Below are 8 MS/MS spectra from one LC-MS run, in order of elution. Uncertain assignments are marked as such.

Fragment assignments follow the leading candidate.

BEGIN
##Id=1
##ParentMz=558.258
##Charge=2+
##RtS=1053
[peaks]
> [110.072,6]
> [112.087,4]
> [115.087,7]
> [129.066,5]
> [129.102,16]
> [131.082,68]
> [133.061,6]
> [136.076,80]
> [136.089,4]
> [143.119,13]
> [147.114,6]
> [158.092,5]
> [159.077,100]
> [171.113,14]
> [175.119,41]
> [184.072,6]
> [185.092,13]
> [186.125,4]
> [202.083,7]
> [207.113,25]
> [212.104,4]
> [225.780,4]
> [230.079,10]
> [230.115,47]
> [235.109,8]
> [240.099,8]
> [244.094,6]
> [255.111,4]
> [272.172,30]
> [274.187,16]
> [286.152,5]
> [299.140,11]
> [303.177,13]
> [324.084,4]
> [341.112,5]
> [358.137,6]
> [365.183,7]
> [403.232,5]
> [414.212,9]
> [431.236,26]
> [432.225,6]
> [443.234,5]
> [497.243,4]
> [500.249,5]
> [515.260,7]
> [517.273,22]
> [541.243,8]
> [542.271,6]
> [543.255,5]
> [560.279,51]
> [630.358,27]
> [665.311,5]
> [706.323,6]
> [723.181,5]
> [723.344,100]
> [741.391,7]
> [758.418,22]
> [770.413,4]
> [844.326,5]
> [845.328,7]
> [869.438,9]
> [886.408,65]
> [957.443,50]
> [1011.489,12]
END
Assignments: y1 at 175.119; y3 at 303.177; y4 at 431.236; y5 at 560.279; y6 at 723.344; y7 at 886.408; y8 at 957.443; b2 at 159.077; b3 at 230.115; y1-NH3 at 158.092; y3-NH3 at 286.152; y4-NH3 at 414.212; y5-NH3 at 543.255; y6-NH3 at 706.323; b3-H2O at 212.104; a2 at 131.082; GA internal at 129.066; AY-CO internal at 207.113; AY internal at 235.109; imm(R-NH3) at 112.087; imm(Y) at 136.076
Best hit: SAAYYQ[Deamidated]QGAR
Est. probability: 0.80
Next best: SAAYYQQ[Deamidated]GAR (0.20)
Too few site-determining ions to place the modification firmly.

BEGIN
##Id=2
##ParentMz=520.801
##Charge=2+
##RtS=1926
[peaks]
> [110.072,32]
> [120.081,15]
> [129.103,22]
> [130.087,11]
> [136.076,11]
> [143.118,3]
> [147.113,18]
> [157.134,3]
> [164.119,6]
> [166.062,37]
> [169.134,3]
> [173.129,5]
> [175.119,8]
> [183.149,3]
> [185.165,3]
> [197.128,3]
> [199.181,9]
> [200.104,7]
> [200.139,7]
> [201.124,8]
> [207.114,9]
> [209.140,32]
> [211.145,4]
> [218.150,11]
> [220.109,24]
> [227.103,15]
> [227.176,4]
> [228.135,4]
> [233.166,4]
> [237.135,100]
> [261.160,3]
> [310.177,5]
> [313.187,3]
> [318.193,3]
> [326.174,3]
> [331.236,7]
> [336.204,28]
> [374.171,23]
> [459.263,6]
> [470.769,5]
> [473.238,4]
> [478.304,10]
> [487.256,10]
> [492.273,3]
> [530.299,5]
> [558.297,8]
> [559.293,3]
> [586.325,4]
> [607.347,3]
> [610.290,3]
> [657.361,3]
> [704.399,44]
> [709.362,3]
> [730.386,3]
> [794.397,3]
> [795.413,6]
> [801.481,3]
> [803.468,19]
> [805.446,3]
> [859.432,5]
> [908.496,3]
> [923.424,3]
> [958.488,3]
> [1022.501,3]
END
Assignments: y1 at 147.113; y2 at 218.150; y3 at 331.236; y4 at 478.304; y5 at 607.347; y6 at 704.399; y7 at 803.468; y8(2+) at 470.769; b2 at 237.135; b3 at 336.204; b6 at 709.362; y1-H2O at 129.103; y1-NH3 at 130.087; y2-H2O at 200.139; y2-NH3 at 201.124; b3-H2O at 318.193; a2 at 209.140; VP-CO internal at 169.134; VP internal at 197.128; PE internal at 227.103; FL-CO internal at 233.166; FL internal at 261.160; VPE internal at 326.174; PEF internal at 374.171; VPEF internal at 473.238; PEFL internal at 487.256; PEFLA internal at 558.297; imm(H) at 110.072; imm(F) at 120.081
Best hit: VHVPEFLAK isolated at M+1
Est. probability: 0.99
Next best: none found
Backbone bonds with an ion: 8 of 8

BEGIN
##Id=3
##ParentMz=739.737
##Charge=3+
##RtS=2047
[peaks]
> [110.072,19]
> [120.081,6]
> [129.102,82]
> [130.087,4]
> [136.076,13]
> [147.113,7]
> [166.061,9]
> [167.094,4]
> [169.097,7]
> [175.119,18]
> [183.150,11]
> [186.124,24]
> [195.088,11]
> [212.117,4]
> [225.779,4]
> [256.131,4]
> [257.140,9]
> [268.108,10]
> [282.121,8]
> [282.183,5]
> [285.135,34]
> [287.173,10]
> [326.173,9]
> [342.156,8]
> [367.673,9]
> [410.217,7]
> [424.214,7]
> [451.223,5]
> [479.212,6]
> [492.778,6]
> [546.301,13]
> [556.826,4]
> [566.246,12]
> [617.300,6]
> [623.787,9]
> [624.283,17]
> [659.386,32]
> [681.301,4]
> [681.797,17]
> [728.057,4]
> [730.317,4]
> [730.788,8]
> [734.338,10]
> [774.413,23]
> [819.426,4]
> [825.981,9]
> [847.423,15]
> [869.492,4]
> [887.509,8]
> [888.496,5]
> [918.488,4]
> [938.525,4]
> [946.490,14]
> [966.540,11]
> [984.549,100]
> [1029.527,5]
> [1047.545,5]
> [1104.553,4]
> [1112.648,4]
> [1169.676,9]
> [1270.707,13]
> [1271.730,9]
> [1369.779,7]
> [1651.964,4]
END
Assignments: y1 at 175.119; y6 at 546.301; y7 at 659.386; y8 at 774.413; y10 at 984.549; y10(2+) at 492.778; y11 at 1112.648; y11(2+) at 556.826; y12 at 1169.676; y13 at 1270.707; y14 at 1369.779; y17(2+) at 825.981; y18(2+) at 869.492; y20(2+) at 966.540; b2 at 285.135; b3 at 342.156; b4 at 479.212; b5 at 566.246; b7 at 734.338; b7(2+) at 367.673; b8 at 847.423; b8(2+) at 424.214; b9 at 946.490; b10 at 1047.545; b11 at 1104.553; b10-H2O at 1029.527; a2 at 257.140; a4 at 451.223; a8 at 819.426; HG-CO internal at 167.094; PA internal at 169.097; GK internal at 186.124; HG internal at 195.088; SPA internal at 256.131; GHS internal at 282.121; PAI internal at 282.183; TGK internal at 287.173; PID internal at 326.173; imm(H) at 110.072; imm(F) at 120.081
Best hit: FHGHSPAIVTGKPIDLGGSLGR isolated at M+1
Est. probability: 0.99
Next best: none found
Backbone bonds with an ion: 14 of 21

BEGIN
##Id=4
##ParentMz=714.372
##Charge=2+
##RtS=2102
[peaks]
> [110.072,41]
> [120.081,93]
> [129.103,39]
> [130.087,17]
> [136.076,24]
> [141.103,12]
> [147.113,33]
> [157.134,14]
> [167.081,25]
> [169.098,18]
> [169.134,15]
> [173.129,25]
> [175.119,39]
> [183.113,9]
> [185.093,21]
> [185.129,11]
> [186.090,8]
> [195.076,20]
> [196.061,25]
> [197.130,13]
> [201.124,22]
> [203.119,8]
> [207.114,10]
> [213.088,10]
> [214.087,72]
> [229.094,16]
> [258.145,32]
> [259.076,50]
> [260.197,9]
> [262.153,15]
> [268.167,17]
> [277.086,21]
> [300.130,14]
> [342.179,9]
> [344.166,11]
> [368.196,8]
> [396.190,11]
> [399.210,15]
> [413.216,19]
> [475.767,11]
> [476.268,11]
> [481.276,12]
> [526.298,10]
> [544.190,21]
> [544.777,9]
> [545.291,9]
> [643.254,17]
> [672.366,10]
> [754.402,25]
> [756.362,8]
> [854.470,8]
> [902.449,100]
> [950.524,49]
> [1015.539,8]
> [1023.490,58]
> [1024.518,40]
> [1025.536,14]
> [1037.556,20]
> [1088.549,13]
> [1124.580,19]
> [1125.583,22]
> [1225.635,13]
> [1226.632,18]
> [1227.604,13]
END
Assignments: y1 at 147.113; y2 at 260.197; y8 at 902.449; y9 at 1015.539; b2 at 185.129; b4 at 413.216; b5 at 526.298; y1-H2O at 129.103; y1-NH3 at 130.087; b4-NH3 at 396.190; a2 at 157.134
Best hit: IANNLPSDQ[Deamidated]DVIK
Est. probability: 0.75
Next best: none found

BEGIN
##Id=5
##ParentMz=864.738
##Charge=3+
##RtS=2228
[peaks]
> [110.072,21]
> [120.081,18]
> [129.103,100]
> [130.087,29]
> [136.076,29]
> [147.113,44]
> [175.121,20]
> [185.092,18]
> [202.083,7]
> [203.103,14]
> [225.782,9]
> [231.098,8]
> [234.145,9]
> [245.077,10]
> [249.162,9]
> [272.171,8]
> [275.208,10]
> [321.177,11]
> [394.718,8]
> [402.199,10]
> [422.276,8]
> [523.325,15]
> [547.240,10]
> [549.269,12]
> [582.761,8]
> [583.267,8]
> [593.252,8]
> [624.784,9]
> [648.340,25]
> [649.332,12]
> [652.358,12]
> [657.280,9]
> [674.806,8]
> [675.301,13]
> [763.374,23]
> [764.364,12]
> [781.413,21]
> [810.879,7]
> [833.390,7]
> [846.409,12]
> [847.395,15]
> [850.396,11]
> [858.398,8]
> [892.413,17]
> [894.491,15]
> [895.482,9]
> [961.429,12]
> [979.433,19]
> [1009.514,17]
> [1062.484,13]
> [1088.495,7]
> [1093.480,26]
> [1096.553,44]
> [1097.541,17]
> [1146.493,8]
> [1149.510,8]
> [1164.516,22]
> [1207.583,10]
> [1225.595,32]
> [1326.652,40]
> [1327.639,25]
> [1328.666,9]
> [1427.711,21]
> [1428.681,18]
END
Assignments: y1 at 147.113; y2 at 275.208; y3 at 422.276; y4 at 523.325; y5 at 652.358; y6 at 781.413; y7 at 894.491; y8 at 1009.514; y9 at 1096.553; y10 at 1225.595; y11 at 1326.652; y12 at 1427.711; y15(2+) at 850.396; b4 at 402.199; b5 at 549.269; b6 at 648.340; b7 at 763.374; b8 at 892.413; b9 at 979.433; b10 at 1093.480; b10(2+) at 547.240; b11 at 1164.516; b11(2+) at 582.761; y1-H2O at 129.103; y1-NH3 at 130.087; y10-H2O at 1207.583; b9-H2O at 961.429; b11-H2O at 1146.493; b12-NH3(2+) at 624.784; b13-H2O(2+) at 674.806; b13-NH3(2+) at 675.301; precursor-H2O(3+) at 858.398; TT-H2O internal at 185.092; SN internal at 202.083; TT internal at 203.103; TE internal at 231.098; DE internal at 245.077; imm(F) at 120.081; b11(2+) 13C at 583.267
Best hit: KTGDFVDESNATTESDIEETFKK isolated at M+1
Est. probability: 0.99
Next best: none found
Backbone bonds with an ion: 19 of 22

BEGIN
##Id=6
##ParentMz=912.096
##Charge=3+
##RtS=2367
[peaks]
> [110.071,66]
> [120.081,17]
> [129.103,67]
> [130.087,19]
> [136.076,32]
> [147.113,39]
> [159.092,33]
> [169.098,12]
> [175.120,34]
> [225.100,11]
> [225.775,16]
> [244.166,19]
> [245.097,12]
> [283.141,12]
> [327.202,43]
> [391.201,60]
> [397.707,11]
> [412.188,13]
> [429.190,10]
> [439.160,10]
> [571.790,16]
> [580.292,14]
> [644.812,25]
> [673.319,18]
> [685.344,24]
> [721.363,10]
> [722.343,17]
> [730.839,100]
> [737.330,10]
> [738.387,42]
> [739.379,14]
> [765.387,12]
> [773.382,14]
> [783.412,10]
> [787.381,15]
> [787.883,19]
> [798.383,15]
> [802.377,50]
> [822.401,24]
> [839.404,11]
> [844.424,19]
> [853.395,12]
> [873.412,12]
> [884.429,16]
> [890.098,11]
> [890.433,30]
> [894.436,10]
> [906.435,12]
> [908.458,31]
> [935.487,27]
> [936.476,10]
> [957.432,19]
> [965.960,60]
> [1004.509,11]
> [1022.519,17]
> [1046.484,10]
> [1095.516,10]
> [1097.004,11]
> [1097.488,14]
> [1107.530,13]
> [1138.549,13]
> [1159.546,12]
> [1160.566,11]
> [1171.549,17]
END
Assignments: y1 at 147.113; y3 at 391.201; y7 at 802.377; y10 at 1159.546; b5 at 685.344; b6 at 822.401; b7 at 935.487; b8 at 1022.519; b9(2+) at 580.292; b10(2+) at 644.812; b11(2+) at 673.319; b12(2+) at 730.839; b13(2+) at 787.381; b16(2+) at 965.960; b20(2+) at 1171.549; y1-H2O at 129.103; y1-NH3 at 130.087; y3-CH4SO at 327.202; b8-H2O at 1004.509; precursor-CH4SO(3+) at 890.098; PA internal at 169.098; SH internal at 225.100; PM[Oxidation] internal at 245.097; PAN internal at 283.141; HEGD internal at 439.160; imm(H) at 110.071; imm(W) at 159.092; b13(2+) 13C at 787.883; precursor-CH4SO(3+) 13C at 890.433
Best hit: DRNLWHLSHEGDILEDPANEPM[Oxidation]K isolated at M+2
Est. probability: 0.85
Next best: DRNLWHLSHEGDILEDPANEP[Oxidation]MK isolated at M+2 (0.15)
Too few site-determining ions to place the modification firmly.
Backbone bonds with an ion: 12 of 22

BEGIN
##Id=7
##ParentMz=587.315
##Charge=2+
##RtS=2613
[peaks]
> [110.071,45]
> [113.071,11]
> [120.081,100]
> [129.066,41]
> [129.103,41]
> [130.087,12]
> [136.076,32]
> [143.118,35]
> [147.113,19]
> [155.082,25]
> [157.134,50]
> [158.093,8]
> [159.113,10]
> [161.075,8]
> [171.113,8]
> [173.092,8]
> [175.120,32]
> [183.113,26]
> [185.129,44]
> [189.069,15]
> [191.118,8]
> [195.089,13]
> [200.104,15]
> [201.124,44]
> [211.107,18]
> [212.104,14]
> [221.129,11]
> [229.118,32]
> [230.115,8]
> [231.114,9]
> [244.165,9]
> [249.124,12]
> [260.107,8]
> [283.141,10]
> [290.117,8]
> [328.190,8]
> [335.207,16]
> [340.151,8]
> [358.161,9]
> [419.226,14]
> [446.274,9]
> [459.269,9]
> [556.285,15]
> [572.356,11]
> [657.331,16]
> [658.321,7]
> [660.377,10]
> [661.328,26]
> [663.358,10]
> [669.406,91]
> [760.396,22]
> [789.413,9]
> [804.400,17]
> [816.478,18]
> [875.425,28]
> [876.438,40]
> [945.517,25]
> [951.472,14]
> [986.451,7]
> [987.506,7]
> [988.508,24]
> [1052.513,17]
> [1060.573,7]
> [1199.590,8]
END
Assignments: y1 at 175.120; y4 at 459.269; y6 at 661.328; y7 at 760.396; y8 at 875.425; y9 at 988.508; b2 at 185.129; y1-NH3 at 158.093; y5-H2O at 556.285; a2 at 157.134
Best hit: ALLDVSDNLGR isolated at M+1
Est. probability: 0.95
Next best: none found
Backbone bonds with an ion: 6 of 10
Likely co-fragmented peptide: EVEFPGQVLR (2+, m/z 587.32): b2 at 229.118; b3 at 358.161; y5 at 572.356; y6 at 669.406; y7 at 816.478; y8 at 945.517

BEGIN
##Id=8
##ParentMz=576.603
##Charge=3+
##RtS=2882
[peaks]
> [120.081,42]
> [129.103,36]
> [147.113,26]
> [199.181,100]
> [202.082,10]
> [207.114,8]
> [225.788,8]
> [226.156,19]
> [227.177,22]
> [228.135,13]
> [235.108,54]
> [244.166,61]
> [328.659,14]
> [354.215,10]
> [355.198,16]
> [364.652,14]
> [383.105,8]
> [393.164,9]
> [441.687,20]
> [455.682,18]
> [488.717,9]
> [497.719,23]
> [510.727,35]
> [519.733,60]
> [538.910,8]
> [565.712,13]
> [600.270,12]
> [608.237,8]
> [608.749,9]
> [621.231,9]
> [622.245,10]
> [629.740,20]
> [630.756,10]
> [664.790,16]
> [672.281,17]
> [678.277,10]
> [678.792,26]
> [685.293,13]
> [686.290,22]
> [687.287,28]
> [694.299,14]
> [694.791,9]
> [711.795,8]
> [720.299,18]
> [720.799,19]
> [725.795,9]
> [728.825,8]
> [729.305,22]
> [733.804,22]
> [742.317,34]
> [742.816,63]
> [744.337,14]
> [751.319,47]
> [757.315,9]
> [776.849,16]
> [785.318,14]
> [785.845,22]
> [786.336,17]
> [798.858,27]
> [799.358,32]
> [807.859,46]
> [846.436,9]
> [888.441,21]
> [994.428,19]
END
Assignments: y1 at 147.113; y2 at 244.166; y7 at 846.436; y12(2+) at 694.299; y13(2+) at 751.319; y14(2+) at 807.859; y14(3+) at 538.910; b2 at 227.177; b7 at 785.318; y1-H2O at 129.103; y2-H2O at 226.156; y3-H2O at 354.215; y3-NH3 at 355.198; y12-H2O(2+) at 685.293; y13-H2O(2+) at 742.317; y13-NH3(2+) at 742.816; y14-H2O(2+) at 798.858; y14-NH3(2+) at 799.358; a2 at 199.181; NS internal at 202.082; SF-CO internal at 207.114; LN internal at 228.135; SF internal at 235.108; imm(F) at 120.081
Best hit: LLNSFDGPPTFEQPK with a calcium ion in place of two protons (+37.947 Da) (unlocalised)
Est. probability: 0.90
Next best: none found

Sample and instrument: Digested with trypsin. MS/MS fragmentation: HCD.